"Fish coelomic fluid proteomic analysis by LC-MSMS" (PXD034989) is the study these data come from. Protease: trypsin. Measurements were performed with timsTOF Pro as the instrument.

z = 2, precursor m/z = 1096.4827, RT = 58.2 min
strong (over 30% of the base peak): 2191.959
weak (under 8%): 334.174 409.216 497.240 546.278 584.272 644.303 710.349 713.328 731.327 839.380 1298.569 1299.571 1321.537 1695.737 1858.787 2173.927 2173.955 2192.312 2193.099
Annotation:
  334.174 b3
  409.216 y3
  497.240 b4
  546.278 y4
  644.303 b5
  713.328 b6-H2O
  731.327 b6
  1298.569 y11
  1299.571 y11 iso1
  1695.737 y14
  1858.787 y15
  2191.959 p
Peptide: GYLYFSYGSSQTEYHYAR, probability 0.90
Modified residues: none; Calculated mass: 2190.9647 Da; Error: -6.3 ppm; Explained intensity: 87%; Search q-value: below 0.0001; Source protein: Matrix metallopeptidase 30 (mmp30, A0A8C9YZN0); Residues: 443-460; Measured neutral mass: 2190.951 Da